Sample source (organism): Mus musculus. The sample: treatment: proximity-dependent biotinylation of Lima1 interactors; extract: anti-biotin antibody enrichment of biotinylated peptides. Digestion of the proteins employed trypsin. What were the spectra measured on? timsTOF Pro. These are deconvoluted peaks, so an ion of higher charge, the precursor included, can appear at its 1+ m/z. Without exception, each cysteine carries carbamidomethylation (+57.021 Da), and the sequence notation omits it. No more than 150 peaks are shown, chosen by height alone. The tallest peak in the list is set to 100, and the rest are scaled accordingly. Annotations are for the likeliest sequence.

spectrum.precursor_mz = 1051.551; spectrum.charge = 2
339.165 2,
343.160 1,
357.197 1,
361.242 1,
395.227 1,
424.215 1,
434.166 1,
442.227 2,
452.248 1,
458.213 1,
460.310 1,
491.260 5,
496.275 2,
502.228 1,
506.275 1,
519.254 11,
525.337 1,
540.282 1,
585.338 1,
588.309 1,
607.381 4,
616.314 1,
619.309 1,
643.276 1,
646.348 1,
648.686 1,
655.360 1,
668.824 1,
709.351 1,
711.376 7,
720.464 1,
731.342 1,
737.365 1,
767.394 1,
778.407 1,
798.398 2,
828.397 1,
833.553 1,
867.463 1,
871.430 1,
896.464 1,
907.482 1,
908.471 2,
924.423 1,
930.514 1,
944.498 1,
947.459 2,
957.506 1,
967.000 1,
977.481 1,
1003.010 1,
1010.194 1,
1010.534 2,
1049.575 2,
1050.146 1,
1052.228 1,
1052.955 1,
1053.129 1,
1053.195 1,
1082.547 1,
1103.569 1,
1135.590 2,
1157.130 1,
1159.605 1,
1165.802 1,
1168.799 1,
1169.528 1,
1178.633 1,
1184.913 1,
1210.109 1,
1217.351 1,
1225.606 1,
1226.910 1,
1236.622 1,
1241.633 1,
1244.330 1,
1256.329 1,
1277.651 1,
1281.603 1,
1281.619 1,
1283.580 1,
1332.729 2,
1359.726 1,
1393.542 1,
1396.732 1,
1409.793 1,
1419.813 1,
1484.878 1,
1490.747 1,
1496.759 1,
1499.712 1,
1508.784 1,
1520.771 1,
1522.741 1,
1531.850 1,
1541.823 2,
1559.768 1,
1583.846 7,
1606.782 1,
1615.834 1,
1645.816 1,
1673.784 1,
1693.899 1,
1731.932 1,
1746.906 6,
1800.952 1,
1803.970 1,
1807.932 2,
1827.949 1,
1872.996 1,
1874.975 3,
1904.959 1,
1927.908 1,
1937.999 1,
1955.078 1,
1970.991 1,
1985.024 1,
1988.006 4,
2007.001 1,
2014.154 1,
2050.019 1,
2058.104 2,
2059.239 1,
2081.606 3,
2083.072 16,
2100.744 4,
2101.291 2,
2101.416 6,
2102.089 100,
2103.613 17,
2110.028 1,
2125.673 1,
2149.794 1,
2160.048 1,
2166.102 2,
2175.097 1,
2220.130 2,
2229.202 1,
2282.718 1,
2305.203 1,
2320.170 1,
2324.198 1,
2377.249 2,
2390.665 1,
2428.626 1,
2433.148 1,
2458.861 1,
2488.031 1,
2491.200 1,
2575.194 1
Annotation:
361.242 → y3
460.310 → y4
607.381 → y5
720.464 → y6
833.553 → y7
1583.846 → y13
1746.906 → y14
1874.975 → y15
519.254 → b4
616.314 → b5
731.342 → b6
1970.991 → y16-H2O
339.165 → b3-NH3
502.228 → b4-NH3
1937.999 → b16-H2O
491.260 → a4
588.309 → a5
2102.089 → parent
Potential peptides:
1. LNQYPDFNNYLIFVLTK - very likely
Modified residues: none; Calculated mass: 2101.0884 Da; Share of listed intensity explained: 43%; Cleavages seen: 10 of 16; Protein: Transportin-1 (Tnpo1, Q8BFY9); Location: 48-64; Taxon: Mus musculus; Observed mass: 2101.087 Da; Stretches of unproven order: L1-N2, F7-Y10, L15-K17